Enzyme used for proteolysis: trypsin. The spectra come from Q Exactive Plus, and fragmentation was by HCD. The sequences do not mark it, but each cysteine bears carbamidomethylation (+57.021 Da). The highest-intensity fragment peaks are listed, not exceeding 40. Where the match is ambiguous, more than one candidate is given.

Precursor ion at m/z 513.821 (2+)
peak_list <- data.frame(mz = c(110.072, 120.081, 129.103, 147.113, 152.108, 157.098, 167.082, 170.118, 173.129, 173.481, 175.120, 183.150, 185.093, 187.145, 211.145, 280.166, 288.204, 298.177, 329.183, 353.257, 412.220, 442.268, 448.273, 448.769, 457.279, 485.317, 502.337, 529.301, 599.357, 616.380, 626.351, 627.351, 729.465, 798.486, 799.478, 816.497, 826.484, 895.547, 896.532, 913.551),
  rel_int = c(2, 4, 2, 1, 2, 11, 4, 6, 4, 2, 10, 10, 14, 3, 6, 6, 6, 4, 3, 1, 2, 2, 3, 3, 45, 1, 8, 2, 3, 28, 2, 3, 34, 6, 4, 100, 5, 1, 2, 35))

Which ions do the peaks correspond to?
ion	m/z
int PS-CO	157.098
int PS-H2O	167.082
y1+	175.120
a2+	183.150
int PS	185.093
b2+	211.145
b3-H2O+	280.166
y2+	288.204
b3+	298.177
int NK(+86.04)	329.183
int PSLN	412.220
int LNK(+86.04)	442.268
y7-H2O++	448.273
y7-NH3++	448.769
y7++	457.279
y3+	502.337
int SLNK(+86.04)	529.301
y4-NH3+	599.357
y4+	616.380
int PSLNK(+86.04)	626.351
y5+	729.465
y6-H2O+	798.486
y6-NH3+	799.478
y6+	816.497
y7-H2O+	895.547
y7+	913.551

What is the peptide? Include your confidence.
LPSLNK(+86.04)LR (90%)

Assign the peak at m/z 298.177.
At m/z 298.177 the ion is b3+, which denotes the first 3 residues (LPS), charge 1+.

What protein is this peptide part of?
Acidic leucine-rich nuclear phosphoprotein 32 family member E (Anp32e, P97822), residues 60 to 67.

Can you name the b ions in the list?
b2 and b3.

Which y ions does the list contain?
y1, y2, y3, y4, y5, y6 and y7.